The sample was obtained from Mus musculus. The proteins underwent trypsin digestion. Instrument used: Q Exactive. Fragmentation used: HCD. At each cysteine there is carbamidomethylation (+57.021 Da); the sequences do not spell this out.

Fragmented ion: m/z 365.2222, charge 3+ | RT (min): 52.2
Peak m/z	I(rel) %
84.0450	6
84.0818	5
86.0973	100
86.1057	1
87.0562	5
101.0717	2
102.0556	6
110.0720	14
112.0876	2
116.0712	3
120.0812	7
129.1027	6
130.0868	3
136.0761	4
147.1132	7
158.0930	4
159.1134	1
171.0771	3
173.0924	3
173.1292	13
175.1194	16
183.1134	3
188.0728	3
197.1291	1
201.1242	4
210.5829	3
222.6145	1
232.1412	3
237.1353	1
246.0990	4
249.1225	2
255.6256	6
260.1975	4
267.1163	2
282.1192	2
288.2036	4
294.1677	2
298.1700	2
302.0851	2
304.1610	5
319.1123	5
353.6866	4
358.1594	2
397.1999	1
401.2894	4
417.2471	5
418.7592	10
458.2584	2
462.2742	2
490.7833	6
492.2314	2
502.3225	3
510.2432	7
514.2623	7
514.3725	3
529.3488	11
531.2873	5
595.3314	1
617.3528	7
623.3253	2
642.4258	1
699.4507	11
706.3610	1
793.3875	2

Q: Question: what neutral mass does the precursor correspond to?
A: First m/z − 1.00728, then × 3: 1092.645 Da.

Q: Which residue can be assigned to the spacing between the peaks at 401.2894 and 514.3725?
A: Subtraction gives 113.0831, which matches the residue mass of leucine or isoleucine (L/I) (113.0841).

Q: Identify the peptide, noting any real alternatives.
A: LGSHGQLLLR, 99%

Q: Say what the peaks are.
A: 86.0973 -> imm L/I; 175.1194 -> y_1; 110.0720 -> imm H; 699.4507 -> y_6; 418.7592 -> y_7++; 84.0450 -> imm Q-NH3; 490.7833 -> y_9++; 288.2036 -> y_2; 401.2894 -> y_3; 158.0930 -> y_1-NH3; 514.3725 -> y_4; 101.0717 -> imm Q; 112.0876 -> imm R-NH3; 462.2742 -> y_8++; 282.1192 -> int(GSH); 642.4258 -> y_5
Likely co-fragmented peptide: RHESLTSLNLER [z=4] - 294.1677 -> b_2; 304.1610 -> y_2; 417.2471 -> y_3; 510.2432 -> b_4; 531.2873 -> y_4; 623.3253 -> b_5